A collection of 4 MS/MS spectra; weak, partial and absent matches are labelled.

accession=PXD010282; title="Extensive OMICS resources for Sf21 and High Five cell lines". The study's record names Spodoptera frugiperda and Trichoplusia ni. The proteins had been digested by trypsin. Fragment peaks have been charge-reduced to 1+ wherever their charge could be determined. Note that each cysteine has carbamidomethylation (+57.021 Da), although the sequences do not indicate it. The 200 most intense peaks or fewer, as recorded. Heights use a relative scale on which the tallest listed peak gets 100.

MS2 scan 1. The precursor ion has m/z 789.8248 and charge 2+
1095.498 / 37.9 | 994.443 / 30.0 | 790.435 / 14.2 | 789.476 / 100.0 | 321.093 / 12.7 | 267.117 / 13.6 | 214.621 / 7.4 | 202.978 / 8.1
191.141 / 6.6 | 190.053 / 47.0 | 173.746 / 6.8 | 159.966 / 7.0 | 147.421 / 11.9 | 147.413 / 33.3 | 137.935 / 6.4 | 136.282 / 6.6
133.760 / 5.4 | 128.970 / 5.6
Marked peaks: 994.443 -> y9, 1095.498 -> y10 +T, 190.053 -> b1 +(ac)-M(ox), 321.093 -> b2 +M
Potential peptides:
1. (ac)-M(ox)MYTGTSTEQDTR (fair, 80%)
2. (ac)-MM(ox)YTGTSTEQDTR (speculative, 5%)
Too few site-determining ions to place the modification firmly.

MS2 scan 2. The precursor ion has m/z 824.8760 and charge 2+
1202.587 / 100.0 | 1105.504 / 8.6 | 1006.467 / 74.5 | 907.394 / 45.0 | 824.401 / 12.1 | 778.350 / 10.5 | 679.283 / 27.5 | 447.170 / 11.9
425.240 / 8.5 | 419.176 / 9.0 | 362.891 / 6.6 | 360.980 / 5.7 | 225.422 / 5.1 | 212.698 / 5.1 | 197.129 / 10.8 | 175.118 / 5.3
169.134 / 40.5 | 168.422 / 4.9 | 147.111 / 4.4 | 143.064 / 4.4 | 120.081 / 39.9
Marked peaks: 175.118 -> y1 +R, 679.283 -> y5, 778.350 -> y6 +V, 907.394 -> y7 +E, 1006.467 -> y8 +V, 1202.587 -> y10 +PV, 447.170 -> b4, 419.176 -> a4, 169.134 -> int(PV-CO), 197.129 -> int(PV), 425.240 -> int(PVVE), 120.081 -> F immonium
Potential peptides:
1. (pyro)-QMGFPVVEVCSEQR (good, 90%)
Source protein: Aminopeptidase (LOC113501529, A0A7E5WDK4); Position in protein: 539-552

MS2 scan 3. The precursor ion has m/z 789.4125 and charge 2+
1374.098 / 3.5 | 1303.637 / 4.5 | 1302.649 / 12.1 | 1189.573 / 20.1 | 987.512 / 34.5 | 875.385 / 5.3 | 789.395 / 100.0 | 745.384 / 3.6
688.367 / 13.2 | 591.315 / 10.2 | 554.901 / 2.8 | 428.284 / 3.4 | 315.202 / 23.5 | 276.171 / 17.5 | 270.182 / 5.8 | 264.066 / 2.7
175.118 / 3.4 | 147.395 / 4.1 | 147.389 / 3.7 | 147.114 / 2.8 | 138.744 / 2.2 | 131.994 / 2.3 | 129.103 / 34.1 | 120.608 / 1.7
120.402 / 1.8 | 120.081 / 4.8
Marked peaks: 147.114 -> y1 +K, 315.202 -> y3 +PA, 428.284 -> y4 +L, 987.512 -> y9, 1189.573 -> y11 +SD, 1302.649 -> y12 +L, 276.171 -> b2 +FK, 591.315 -> b5 +LSD, 688.367 -> b6 +P, 129.103 -> y1-H2O, 120.081 -> F immonium
Potential peptides:
1. FKLSDPFADELPAK (firm, 99%)
Source protein: Aconitate hydratase, mitochondrial (LOC113494725, A0A7E5VL02); Position in protein: 528-541

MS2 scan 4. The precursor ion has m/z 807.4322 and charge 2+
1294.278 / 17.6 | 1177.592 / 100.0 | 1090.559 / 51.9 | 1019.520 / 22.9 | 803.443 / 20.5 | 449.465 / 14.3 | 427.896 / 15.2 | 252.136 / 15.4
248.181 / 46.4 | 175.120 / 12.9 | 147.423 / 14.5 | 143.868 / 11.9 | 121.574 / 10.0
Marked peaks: 175.120 -> y1 +R, 803.443 -> y7, 1019.520 -> y9 +SE, 1090.559 -> y10 +A, 1177.592 -> y11 +S
Potential peptides:
1. (pyro)-QVLLSASEAAEMILR (good, 90%)